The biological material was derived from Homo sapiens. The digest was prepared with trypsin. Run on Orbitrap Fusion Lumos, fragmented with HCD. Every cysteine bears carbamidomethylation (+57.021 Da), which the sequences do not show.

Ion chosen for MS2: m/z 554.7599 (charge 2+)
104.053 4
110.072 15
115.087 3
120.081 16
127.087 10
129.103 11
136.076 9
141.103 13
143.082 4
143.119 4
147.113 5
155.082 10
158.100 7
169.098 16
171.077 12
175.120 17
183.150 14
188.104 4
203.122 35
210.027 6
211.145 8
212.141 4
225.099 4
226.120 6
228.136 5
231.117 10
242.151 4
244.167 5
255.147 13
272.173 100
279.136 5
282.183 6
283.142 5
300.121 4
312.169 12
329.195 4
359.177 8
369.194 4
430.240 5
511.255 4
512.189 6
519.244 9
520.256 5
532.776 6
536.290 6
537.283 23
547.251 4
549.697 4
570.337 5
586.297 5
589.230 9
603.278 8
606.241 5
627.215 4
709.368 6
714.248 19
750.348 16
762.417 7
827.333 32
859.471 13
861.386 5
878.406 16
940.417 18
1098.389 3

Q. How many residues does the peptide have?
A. Its length is 9 residues.

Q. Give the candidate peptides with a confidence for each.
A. MVQFTDDPR (secure, 99%)

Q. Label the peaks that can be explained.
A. 104.05 is imm M | 120.08 is imm F | 175.12 is y1 | 203.12 is a2 | 231.12 is b2 | 255.15 is y2-NH3 | 272.17 is y2 | 359.18 is b3 | 369.19 is y3-H2O | 603.28 is y5 | 750.35 is y6 | 861.39 is y7-NH3 | 878.41 is y7

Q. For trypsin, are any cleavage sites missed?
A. It has none.